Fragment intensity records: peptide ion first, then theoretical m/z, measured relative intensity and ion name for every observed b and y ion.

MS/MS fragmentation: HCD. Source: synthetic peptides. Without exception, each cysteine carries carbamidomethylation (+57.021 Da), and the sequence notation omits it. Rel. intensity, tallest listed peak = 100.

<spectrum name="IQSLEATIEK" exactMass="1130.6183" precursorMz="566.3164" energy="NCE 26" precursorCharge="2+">
<peaks>
  <pt m_z="147.113" i="4" annotation="y1"/>
  <pt m_z="242.150" i="39" annotation="b2"/>
  <pt m_z="276.155" i="4" annotation="y2"/>
  <pt m_z="329.182" i="7" annotation="b3"/>
  <pt m_z="389.239" i="4" annotation="y3"/>
  <pt m_z="490.287" i="5" annotation="y4"/>
  <pt m_z="509.774" i="8" annotation="y9^2+"/>
  <pt m_z="561.324" i="9" annotation="y5"/>
  <pt m_z="571.309" i="1" annotation="b5"/>
  <pt m_z="690.367" i="11" annotation="y6"/>
  <pt m_z="803.451" i="10" annotation="y7"/>
  <pt m_z="890.483" i="100" annotation="y8"/>
  <pt m_z="1018.542" i="7" annotation="y9"/>
</peaks>
</spectrum>

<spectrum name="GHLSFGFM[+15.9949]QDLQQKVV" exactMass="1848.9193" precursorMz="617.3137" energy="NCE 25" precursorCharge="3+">
<peaks>
  <pt m_z="118.086" i="51" annotation="y1"/>
  <pt m_z="195.088" i="19" annotation="b2"/>
  <pt m_z="217.155" i="28" annotation="y2"/>
  <pt m_z="301.187" i="3" annotation="y5^2+"/>
  <pt m_z="308.172" i="19" annotation="b3"/>
  <pt m_z="345.250" i="28" annotation="y3"/>
  <pt m_z="357.729" i="4" annotation="y6^2+"/>
  <pt m_z="373.685" i="21" annotation="b7^2+"/>
  <pt m_z="395.204" i="13" annotation="b4"/>
  <pt m_z="447.202" i="80" annotation="b8^2+"/>
  <pt m_z="473.308" i="17" annotation="y4"/>
  <pt m_z="511.232" i="19" annotation="b9^2+"/>
  <pt m_z="542.272" i="12" annotation="b5"/>
  <pt m_z="552.790" i="5" annotation="y9^2+"/>
  <pt m_z="568.745" i="53" annotation="b10^2+"/>
  <pt m_z="599.294" i="30" annotation="b6"/>
  <pt m_z="601.367" i="22" annotation="y5"/>
  <pt m_z="625.287" i="28" annotation="b11^2+"/>
  <pt m_z="689.316" i="39" annotation="b12^2+"/>
  <pt m_z="714.451" i="18" annotation="y6"/>
  <pt m_z="728.369" i="9" annotation="y12^2+"/>
  <pt m_z="746.362" i="91" annotation="b7"/>
  <pt m_z="753.346" i="91" annotation="b13^2+"/>
  <pt m_z="817.393" i="91" annotation="b14^2+"/>
  <pt m_z="829.478" i="18" annotation="y7"/>
  <pt m_z="866.927" i="100" annotation="b15^2+"/>
  <pt m_z="893.397" i="30" annotation="b8"/>
  <pt m_z="957.536" i="24" annotation="y8"/>
  <pt m_z="1021.456" i="9" annotation="b9"/>
  <pt m_z="1136.483" i="15" annotation="b10"/>
  <pt m_z="1249.567" i="17" annotation="b11"/>
  <pt m_z="1377.626" i="17" annotation="b12"/>
  <pt m_z="1505.684" i="8" annotation="b13"/>
</peaks>
</spectrum>

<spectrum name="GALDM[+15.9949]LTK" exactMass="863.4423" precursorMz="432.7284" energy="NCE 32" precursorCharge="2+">
<peaks>
  <pt m_z="129.066" i="37" annotation="b2"/>
  <pt m_z="147.113" i="35" annotation="y1"/>
  <pt m_z="242.150" i="7" annotation="b3"/>
  <pt m_z="248.160" i="31" annotation="y2"/>
  <pt m_z="312.157" i="9" annotation="y5^2+"/>
  <pt m_z="361.245" i="16" annotation="y3"/>
  <pt m_z="368.699" i="13" annotation="y6^2+"/>
  <pt m_z="508.280" i="31" annotation="y4"/>
  <pt m_z="623.307" i="100" annotation="y5"/>
  <pt m_z="736.391" i="54" annotation="y6"/>
</peaks>
</spectrum>

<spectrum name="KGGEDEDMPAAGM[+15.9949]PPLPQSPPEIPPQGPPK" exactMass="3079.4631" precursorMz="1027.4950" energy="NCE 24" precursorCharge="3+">
<peaks>
  <pt m_z="578.822" i="40" annotation="y11^2+"/>
  <pt m_z="579.740" i="4" annotation="b12^2+"/>
  <pt m_z="622.338" i="8" annotation="y12^2+"/>
  <pt m_z="623.351" i="3" annotation="y6"/>
  <pt m_z="653.258" i="9" annotation="b13^2+"/>
  <pt m_z="701.784" i="5" annotation="b14^2+"/>
  <pt m_z="720.404" i="38" annotation="y7"/>
  <pt m_z="734.893" i="48" annotation="y14^2+"/>
  <pt m_z="750.311" i="4" annotation="b15^2+"/>
  <pt m_z="806.853" i="13" annotation="b16^2+"/>
  <pt m_z="833.488" i="3" annotation="y8"/>
  <pt m_z="862.325" i="20" annotation="b8"/>
  <pt m_z="888.488" i="100" annotation="y17^2+"/>
  <pt m_z="919.408" i="5" annotation="b18^2+"/>
  <pt m_z="962.531" i="3" annotation="y9"/>
  <pt m_z="962.924" i="10" annotation="b19^2+"/>
  <pt m_z="990.517" i="6" annotation="y19^2+"/>
  <pt m_z="1011.451" i="5" annotation="b20^2+"/>
  <pt m_z="1026.035" i="4" annotation="y20^2+"/>
  <pt m_z="1030.415" i="3" annotation="b10"/>
  <pt m_z="1059.583" i="9" annotation="y10"/>
  <pt m_z="1101.452" i="10" annotation="b11"/>
  <pt m_z="1110.080" i="14" annotation="y22^2+"/>
  <pt m_z="1156.636" i="37" annotation="y11"/>
  <pt m_z="1158.473" i="5" annotation="b12"/>
  <pt m_z="1181.041" i="9" annotation="b23^2+"/>
  <pt m_z="1243.668" i="15" annotation="y12"/>
  <pt m_z="1305.509" i="70" annotation="b13"/>
  <pt m_z="1468.779" i="39" annotation="y14"/>
  <pt m_z="1612.698" i="27" annotation="b16"/>
  <pt m_z="1924.842" i="4" annotation="b19"/>
</peaks>
</spectrum>

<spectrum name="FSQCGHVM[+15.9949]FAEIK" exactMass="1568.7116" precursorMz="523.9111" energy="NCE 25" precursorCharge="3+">
<peaks>
  <pt m_z="147.113" i="6" annotation="y1"/>
  <pt m_z="235.108" i="20" annotation="b2"/>
  <pt m_z="260.197" i="19" annotation="y2"/>
  <pt m_z="359.142" i="1" annotation="b6^2+"/>
  <pt m_z="363.166" i="1" annotation="b3"/>
  <pt m_z="377.694" i="1" annotation="y6^2+"/>
  <pt m_z="389.239" i="1" annotation="y3"/>
  <pt m_z="408.677" i="1" annotation="b7^2+"/>
  <pt m_z="427.228" i="2" annotation="y7^2+"/>
  <pt m_z="460.277" i="1" annotation="y4"/>
  <pt m_z="482.194" i="1" annotation="b8^2+"/>
  <pt m_z="495.758" i="2" annotation="y8^2+"/>
  <pt m_z="523.197" i="1" annotation="b4"/>
  <pt m_z="555.728" i="2" annotation="b9^2+"/>
  <pt m_z="591.247" i="2" annotation="b10^2+"/>
  <pt m_z="604.284" i="37" annotation="y10^2+"/>
  <pt m_z="607.345" i="3" annotation="y5"/>
  <pt m_z="655.768" i="5" annotation="b11^2+"/>
  <pt m_z="668.313" i="44" annotation="y11^2+"/>
  <pt m_z="711.829" i="100" annotation="y12^2+"/>
  <pt m_z="754.380" i="4" annotation="y6"/>
  <pt m_z="853.449" i="2" annotation="y7"/>
  <pt m_z="963.381" i="1" annotation="b8"/>
  <pt m_z="990.508" i="1" annotation="y8"/>
  <pt m_z="1047.529" i="2" annotation="y9"/>
  <pt m_z="1110.450" i="1" annotation="b9"/>
  <pt m_z="1181.487" i="1" annotation="b10"/>
  <pt m_z="1207.560" i="1" annotation="y10"/>
  <pt m_z="1310.529" i="1" annotation="b11"/>
</peaks>
</spectrum>

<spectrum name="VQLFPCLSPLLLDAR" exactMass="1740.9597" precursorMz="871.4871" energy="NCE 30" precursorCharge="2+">
<peaks>
  <pt m_z="175.119" i="2" annotation="y1"/>
  <pt m_z="228.134" i="77" annotation="b2"/>
  <pt m_z="246.156" i="21" annotation="y2"/>
  <pt m_z="341.218" i="72" annotation="b3"/>
  <pt m_z="361.183" i="3" annotation="y3"/>
  <pt m_z="474.267" i="3" annotation="y4"/>
  <pt m_z="488.287" i="6" annotation="b4"/>
  <pt m_z="587.351" i="2" annotation="y5"/>
  <pt m_z="627.847" i="28" annotation="y11^2+"/>
  <pt m_z="701.382" i="10" annotation="y12^2+"/>
  <pt m_z="797.488" i="14" annotation="y7"/>
  <pt m_z="884.520" i="15" annotation="y8"/>
  <pt m_z="997.604" i="7" annotation="y9"/>
  <pt m_z="1157.635" i="7" annotation="y10"/>
  <pt m_z="1254.688" i="100" annotation="y11"/>
  <pt m_z="1401.756" i="11" annotation="y12"/>
  <pt m_z="1514.840" i="8" annotation="y13"/>
</peaks>
</spectrum>

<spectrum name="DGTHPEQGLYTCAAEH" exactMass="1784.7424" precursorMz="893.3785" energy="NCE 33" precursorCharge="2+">
<peaks>
  <pt m_z="156.077" i="100" annotation="y1"/>
  <pt m_z="285.119" i="13" annotation="y2"/>
  <pt m_z="356.156" i="12" annotation="y3"/>
  <pt m_z="411.162" i="31" annotation="b4"/>
  <pt m_z="427.194" i="7" annotation="y4"/>
  <pt m_z="587.224" i="6" annotation="y5"/>
  <pt m_z="600.270" i="4" annotation="b11^2+"/>
  <pt m_z="637.258" i="6" annotation="b6"/>
  <pt m_z="688.301" i="11" annotation="y12^2+"/>
  <pt m_z="835.865" i="4" annotation="y15^2+"/>
  <pt m_z="851.335" i="4" annotation="y7"/>
  <pt m_z="935.422" i="6" annotation="b9"/>
  <pt m_z="1021.441" i="6" annotation="y9"/>
  <pt m_z="1375.595" i="8" annotation="y12"/>
</peaks>
</spectrum>

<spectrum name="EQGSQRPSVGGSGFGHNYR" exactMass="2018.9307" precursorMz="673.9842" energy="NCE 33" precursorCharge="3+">
<peaks>
  <pt m_z="175.119" i="5" annotation="y1"/>
  <pt m_z="258.108" i="7" annotation="b2"/>
  <pt m_z="295.146" i="10" annotation="y4^2+"/>
  <pt m_z="323.656" i="11" annotation="y5^2+"/>
  <pt m_z="338.182" i="4" annotation="y2"/>
  <pt m_z="397.191" i="6" annotation="y6^2+"/>
  <pt m_z="425.701" i="10" annotation="y7^2+"/>
  <pt m_z="452.225" i="11" annotation="y3"/>
  <pt m_z="469.217" i="7" annotation="y8^2+"/>
  <pt m_z="485.241" i="1" annotation="b9^2+"/>
  <pt m_z="497.728" i="6" annotation="y9^2+"/>
  <pt m_z="526.239" i="9" annotation="y10^2+"/>
  <pt m_z="575.773" i="2" annotation="y11^2+"/>
  <pt m_z="589.284" i="10" annotation="y4"/>
  <pt m_z="619.289" i="4" annotation="y12^2+"/>
  <pt m_z="646.306" i="31" annotation="y5"/>
  <pt m_z="667.815" i="6" annotation="y13^2+"/>
  <pt m_z="686.322" i="2" annotation="b6"/>
  <pt m_z="745.866" i="8" annotation="y14^2+"/>
  <pt m_z="793.374" i="11" annotation="y6"/>
  <pt m_z="809.895" i="8" annotation="y15^2+"/>
  <pt m_z="850.395" i="16" annotation="y7"/>
  <pt m_z="853.411" i="16" annotation="y16^2+"/>
  <pt m_z="870.406" i="2" annotation="b8"/>
  <pt m_z="881.922" i="100" annotation="y17^2+"/>
  <pt m_z="937.427" i="14" annotation="y8"/>
  <pt m_z="945.951" i="3" annotation="y18^2+"/>
  <pt m_z="969.475" i="2" annotation="b9"/>
  <pt m_z="994.449" i="9" annotation="y9"/>
  <pt m_z="1026.496" i="2" annotation="b10"/>
  <pt m_z="1051.470" i="23" annotation="y10"/>
  <pt m_z="1083.518" i="1" annotation="b11"/>
  <pt m_z="1150.539" i="2" annotation="y11"/>
  <pt m_z="1227.571" i="2" annotation="b13"/>
  <pt m_z="1334.624" i="3" annotation="y13"/>
  <pt m_z="1374.640" i="1" annotation="b14"/>
</peaks>
</spectrum>